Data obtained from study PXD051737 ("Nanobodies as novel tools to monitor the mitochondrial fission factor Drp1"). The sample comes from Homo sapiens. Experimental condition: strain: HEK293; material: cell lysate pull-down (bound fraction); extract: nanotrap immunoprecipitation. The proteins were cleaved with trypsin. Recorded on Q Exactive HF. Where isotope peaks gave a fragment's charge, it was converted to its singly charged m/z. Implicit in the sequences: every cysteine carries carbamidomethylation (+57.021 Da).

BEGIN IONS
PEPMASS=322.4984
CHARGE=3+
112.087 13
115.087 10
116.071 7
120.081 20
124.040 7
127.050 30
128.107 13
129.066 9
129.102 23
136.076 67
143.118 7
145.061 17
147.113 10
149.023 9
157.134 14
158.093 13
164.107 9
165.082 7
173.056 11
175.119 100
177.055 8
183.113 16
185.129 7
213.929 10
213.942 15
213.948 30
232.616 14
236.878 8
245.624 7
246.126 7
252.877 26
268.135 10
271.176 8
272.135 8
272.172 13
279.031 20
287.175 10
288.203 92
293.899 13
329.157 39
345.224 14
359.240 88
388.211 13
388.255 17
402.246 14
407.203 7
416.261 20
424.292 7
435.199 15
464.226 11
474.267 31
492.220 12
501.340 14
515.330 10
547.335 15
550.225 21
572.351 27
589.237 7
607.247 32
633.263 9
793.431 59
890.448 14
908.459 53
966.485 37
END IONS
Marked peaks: 175.119 [y1 +R], 288.203 [y2 +L], 359.240 [y3 +A], 474.267 [y4 +D], 793.431 [y6 +RY], 908.459 [y7 +D], 173.056 [b2 +GD], 329.157 [b3 +R], 165.082 [b3^2+], 492.220 [b4 +Y], 607.247 [b5 +D], 158.093 [y1-NH3], 271.176 [y2-NH3], 388.211 [y6-H2O^2+], 890.448 [y7-H2O], 589.237 [b5-H2O], 145.061 [a2], 464.226 [a4], 157.134 [int(AL-CO)], 185.129 [int(AL)], 272.135 [int(DR)], 435.199 [int(DRY)], 550.225 [int(DRYD)], 112.087 [imm R-NH3], 136.076 [imm Y]
First choice: GDRYDALR [99%]
Cleavages seen: 7 of 7; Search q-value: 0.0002; Protein match: Ubiquitin-like modifier-activating enzyme 6 (UBA6, A0AVT1); Protein positions: 440-447; Order taken from the database: none